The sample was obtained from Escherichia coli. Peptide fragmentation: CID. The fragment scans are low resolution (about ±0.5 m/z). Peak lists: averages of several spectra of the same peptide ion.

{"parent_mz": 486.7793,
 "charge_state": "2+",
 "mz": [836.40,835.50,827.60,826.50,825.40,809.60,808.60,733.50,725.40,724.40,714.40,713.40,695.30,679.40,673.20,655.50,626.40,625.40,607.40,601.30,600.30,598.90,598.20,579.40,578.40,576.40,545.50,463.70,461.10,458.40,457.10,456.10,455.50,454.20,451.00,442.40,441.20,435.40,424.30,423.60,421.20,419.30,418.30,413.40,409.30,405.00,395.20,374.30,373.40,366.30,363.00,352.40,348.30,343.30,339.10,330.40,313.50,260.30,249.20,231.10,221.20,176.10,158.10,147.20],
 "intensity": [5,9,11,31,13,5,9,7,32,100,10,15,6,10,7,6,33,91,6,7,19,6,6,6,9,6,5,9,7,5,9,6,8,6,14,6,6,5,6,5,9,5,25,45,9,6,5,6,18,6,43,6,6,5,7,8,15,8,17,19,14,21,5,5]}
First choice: FTVHDILK
Confidence: 99%
Modifications: none | Chemical formula: C46H73N11O12 | Calculated monoisotopic mass: 971.5440 Da | Bond coverage: 6 of 7 | Protein match: Tryptophan synthase beta chain (trpB, P0A879) | Taxon: Escherichia coli
Labelled peaks: 147.20 is y1 | 260.30 is y2 | 373.40 is y3 | 625.40 is y5 | 313.50 is y5^2+ | 724.40 is y6 | 363.00 is y6^2+ | 825.40 is y7 | 413.40 is y7^2+ | 249.20 is b2 | 348.30 is b3 | 600.30 is b5 | 713.40 is b6 | 826.50 is b7 | 607.40 is y5-H2O | 231.10 is b2-H2O | 695.30 is b6-H2O | 221.20 is a2 | 374.30 is y3 isotope | 601.30 is b5 isotope | 626.40 is y5 isotope | 725.40 is y6 isotope | 827.60 is b7 isotope